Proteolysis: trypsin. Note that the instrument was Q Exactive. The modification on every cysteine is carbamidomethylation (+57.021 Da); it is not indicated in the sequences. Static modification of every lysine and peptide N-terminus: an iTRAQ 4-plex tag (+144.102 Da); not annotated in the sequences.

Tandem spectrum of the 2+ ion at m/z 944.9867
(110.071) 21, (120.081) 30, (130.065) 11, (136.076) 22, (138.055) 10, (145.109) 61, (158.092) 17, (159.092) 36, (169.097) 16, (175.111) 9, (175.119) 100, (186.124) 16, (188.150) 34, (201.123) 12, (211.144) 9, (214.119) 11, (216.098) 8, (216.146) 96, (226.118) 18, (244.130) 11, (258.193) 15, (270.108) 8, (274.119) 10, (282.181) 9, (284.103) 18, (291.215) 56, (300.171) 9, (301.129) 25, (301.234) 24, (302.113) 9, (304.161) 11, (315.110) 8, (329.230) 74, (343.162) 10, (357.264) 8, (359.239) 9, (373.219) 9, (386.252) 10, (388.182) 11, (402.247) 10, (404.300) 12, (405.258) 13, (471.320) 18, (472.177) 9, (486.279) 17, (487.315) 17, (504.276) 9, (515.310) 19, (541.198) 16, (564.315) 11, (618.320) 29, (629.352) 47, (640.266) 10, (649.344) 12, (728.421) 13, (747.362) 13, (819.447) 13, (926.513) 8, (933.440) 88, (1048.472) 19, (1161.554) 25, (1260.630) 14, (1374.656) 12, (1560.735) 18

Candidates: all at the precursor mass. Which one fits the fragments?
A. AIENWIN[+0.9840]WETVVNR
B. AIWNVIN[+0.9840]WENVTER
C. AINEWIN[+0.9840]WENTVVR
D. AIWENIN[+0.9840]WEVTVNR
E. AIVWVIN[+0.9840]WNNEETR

B
In terms of matched b and y ions, the counts are 4 for A, 16 for B, 4 for C, 6 for D and 4 for E.

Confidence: 0.99
Peak assignments: 175.119 -> y1 | 304.161 -> y2 | 504.276 -> y4 | 618.320 -> y5 | 747.362 -> y6 | 933.440 -> y7 | 1048.472 -> y8 | 1161.554 -> y9 | 1260.630 -> y10 | 1374.656 -> y11 | 1560.735 -> y12 | 216.146 -> b1 | 329.230 -> b2 | 515.310 -> b3 | 629.352 -> b4 | 728.421 -> b5 | 158.092 -> y1-NH3 | 388.182 -> y3-NH3 | 188.150 -> a1 | 301.234 -> a2 | 487.315 -> a3 | 186.124 -> int NV-CO | 201.123 -> int VT | 214.119 -> int NV | 274.119 -> int N[+0.9840]W-CO | 300.171 -> int IW | 301.129 -> int WN | 302.113 -> int N[+0.9840]W | 343.162 -> int ENV | 159.092 -> immonium W | 145.109 -> whole tag